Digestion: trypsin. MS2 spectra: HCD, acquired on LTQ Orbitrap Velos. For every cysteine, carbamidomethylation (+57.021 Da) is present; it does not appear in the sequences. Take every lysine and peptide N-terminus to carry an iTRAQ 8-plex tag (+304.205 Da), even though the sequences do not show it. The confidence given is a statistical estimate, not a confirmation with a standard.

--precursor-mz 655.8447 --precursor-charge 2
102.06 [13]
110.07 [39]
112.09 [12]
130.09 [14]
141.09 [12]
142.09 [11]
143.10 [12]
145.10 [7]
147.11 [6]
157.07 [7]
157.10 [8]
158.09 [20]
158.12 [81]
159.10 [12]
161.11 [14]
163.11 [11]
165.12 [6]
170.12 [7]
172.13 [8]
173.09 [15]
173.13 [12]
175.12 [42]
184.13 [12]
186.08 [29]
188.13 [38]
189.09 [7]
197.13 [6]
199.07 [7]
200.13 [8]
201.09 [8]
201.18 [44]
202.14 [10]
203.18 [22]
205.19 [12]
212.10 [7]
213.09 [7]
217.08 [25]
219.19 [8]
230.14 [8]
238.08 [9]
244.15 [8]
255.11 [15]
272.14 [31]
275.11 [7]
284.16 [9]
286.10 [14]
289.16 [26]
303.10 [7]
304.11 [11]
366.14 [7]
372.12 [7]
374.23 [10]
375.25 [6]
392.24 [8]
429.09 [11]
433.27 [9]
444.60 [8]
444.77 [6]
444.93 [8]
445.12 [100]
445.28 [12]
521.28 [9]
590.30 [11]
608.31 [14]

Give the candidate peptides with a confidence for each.
SESLTAENR
Confidence: firm
Alternative assignments: n/a

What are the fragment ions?
ion	m/z
y1	175.12
y2-NH3	272.14
y2	289.16
y1-NH3	158.09
b3	608.31
Imm-E	102.06
Imm-R-NH3	112.09
y5	590.30
b2	521.28
b1	392.24

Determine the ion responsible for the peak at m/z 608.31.
The annotation at m/z 608.31 is b3, which stands for the first 3 residues (SES), charge 1+.

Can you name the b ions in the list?
b1, b2 and b3.

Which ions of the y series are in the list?
y1, y2 and y5.

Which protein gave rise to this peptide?
HECT and RLD domain containing E3 ubiquitin protein ligase family member 1 (Herc1, A0A0G2JTT6, Rattus norvegicus), residues 1489 to 1497.